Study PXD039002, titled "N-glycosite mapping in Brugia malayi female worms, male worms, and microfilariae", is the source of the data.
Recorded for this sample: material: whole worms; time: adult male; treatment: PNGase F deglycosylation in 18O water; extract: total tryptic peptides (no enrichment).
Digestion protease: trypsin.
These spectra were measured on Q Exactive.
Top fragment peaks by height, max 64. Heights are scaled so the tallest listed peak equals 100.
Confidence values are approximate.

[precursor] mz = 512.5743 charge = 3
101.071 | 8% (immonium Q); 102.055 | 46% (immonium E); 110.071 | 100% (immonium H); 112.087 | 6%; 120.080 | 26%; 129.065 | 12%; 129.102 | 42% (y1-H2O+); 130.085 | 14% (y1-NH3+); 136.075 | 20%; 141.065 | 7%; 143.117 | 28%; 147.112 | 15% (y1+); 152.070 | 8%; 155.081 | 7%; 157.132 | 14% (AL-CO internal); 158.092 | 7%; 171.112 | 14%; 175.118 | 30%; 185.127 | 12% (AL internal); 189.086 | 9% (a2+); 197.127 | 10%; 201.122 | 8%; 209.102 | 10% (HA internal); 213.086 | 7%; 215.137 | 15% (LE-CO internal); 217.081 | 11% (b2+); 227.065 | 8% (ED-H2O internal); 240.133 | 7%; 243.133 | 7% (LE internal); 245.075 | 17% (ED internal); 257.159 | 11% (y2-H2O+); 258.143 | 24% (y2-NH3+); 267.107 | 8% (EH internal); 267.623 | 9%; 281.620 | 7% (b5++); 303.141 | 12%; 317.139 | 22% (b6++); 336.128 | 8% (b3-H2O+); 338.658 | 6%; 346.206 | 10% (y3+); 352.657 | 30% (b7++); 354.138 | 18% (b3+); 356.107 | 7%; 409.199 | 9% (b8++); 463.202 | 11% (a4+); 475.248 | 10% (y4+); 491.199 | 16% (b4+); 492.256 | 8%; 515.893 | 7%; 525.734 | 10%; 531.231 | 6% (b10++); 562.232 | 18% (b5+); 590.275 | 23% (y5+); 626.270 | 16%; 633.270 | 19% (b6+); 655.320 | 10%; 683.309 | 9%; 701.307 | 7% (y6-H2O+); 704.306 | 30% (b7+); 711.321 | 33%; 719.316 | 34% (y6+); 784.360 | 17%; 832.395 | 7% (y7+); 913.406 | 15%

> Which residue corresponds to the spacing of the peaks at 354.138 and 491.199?
The observed gap, 137.061, agrees with the residue mass of histidine (H), 137.059.

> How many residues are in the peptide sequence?
The peptide is 14 residues long.

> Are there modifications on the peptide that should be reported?
No modification to report.

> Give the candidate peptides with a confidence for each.
SEHHAAALEDEAQK
Match confidence: near certain
Likely co-fragmented peptide: IGISNHEEYSMVR, charge 3, m/z 512.25; its peaks: b2+ 171.11, y1+ 175.12, y4+ 492.26, y5+ 655.32, y6+ 784.36, y7+ 913.41